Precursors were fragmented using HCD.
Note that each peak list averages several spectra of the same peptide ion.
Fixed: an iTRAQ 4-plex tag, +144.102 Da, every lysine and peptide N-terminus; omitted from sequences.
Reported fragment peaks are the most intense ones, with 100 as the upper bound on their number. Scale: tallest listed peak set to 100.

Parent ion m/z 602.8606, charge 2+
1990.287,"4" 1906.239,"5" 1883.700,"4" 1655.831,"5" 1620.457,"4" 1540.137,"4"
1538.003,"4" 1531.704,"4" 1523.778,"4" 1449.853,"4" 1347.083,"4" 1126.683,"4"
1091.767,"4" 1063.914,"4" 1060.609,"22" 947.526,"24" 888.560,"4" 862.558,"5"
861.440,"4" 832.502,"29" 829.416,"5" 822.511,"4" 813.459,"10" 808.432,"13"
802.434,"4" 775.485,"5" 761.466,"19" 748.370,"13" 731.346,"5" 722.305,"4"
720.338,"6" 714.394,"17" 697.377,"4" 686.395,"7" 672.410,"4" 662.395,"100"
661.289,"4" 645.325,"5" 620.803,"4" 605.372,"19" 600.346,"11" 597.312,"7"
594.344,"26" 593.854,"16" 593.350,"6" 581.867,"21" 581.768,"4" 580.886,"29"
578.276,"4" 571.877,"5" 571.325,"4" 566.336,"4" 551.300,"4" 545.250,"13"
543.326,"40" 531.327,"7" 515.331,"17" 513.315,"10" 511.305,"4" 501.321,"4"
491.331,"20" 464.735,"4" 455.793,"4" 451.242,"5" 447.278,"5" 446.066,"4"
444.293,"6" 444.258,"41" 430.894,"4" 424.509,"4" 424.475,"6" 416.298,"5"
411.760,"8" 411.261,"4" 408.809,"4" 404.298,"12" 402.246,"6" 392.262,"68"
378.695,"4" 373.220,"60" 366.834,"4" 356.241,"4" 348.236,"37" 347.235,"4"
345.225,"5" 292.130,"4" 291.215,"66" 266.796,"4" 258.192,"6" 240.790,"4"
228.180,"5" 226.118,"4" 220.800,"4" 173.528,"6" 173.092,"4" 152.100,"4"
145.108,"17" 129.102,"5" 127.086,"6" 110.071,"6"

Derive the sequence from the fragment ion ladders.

A neutral mass of 1203.707 Da follows from the precursor at m/z 602.8606 with charge 2+.

y series, read from the C-terminus, starting from water plus a proton (19.018):
y1 291.215: +272.197 = K(+144.10)
y2 392.262: +101.047 = T
y3 491.331: +99.069 = V
y4 605.372: +114.041 = N
y5 662.395: +57.023 = G
y6 761.466: +99.071 = V
y7 832.502: +71.036 = A
y8 947.526: +115.024 = D
From the end of the y ladder to the whole peptide (MH+): 257.19 = L/I with the terminal +144.10

b series | from N-terminus | start H+ (1.007):
b1 258.192: +257.185 = L/I with the terminal +144.10
b2 373.220: +115.028 = D
b3 444.258: +71.038 = A
b4 543.326: +99.068 = V
b5 600.346: +57.020 = G
b6 714.394: +114.048 = N
b7 813.459: +99.065 = V
What is left from the last b ion to MH+ less water: 373.24 = a gap (could be K(+144.10) + T, in either order)

The matched sequence, LDAVGNVTK, has a theoretical mass of 1203.707 Da. Note that the steps do not separate L from I.

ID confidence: confident
Fragment assignments: 662.395: y_5, 392.262: y_2, 291.215: y_1, 373.220: b_2, 444.258: b_3, 543.326: b_4, 832.502: y_7, 594.344: p-NH3++, 947.526: y_8, 491.331: y_3, 605.372: y_4, 761.466: y_6, 145.108: intact tag, 515.331: a_4, 714.394: b_6, 593.854: p-H2O++, 600.346: b_5, 813.459: b_7, 686.395: a_6, 258.192: b_1, 345.225: a_2